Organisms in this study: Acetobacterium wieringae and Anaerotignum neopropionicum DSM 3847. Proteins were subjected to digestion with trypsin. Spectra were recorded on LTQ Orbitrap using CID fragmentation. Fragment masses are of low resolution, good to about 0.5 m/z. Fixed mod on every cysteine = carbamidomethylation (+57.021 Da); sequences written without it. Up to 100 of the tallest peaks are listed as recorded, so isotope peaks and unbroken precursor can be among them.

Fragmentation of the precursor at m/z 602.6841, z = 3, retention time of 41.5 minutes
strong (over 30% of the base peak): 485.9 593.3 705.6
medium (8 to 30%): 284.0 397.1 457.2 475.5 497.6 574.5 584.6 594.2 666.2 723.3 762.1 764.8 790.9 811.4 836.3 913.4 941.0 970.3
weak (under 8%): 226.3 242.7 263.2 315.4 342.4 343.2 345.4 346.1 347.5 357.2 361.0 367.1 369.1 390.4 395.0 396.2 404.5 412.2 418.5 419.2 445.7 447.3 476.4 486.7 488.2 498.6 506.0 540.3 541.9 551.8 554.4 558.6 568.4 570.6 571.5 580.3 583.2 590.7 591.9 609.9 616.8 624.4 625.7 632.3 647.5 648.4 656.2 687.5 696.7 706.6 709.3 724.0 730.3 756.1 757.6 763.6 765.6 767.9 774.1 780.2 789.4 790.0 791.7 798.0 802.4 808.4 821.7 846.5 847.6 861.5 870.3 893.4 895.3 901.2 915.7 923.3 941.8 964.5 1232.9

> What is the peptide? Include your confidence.
IAVIPGDGIGPEIVGASIK
Assignment confidence: high

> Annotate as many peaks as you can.
- y15^2, 705.6
- y10^2, 485.9
- b4, 397.1
- b9, 836.3
- y17^2, 811.4
- b3, 284.0
- y9^2 or y5-H2O, 457.2
- y9, 913.4
- b8, 723.3
- y6, 574.5
- b17-H2O^2, 764.8
- y10, 970.3
- y16^2, 762.1
- b7 or b14^2, 666.2
- b10, 893.4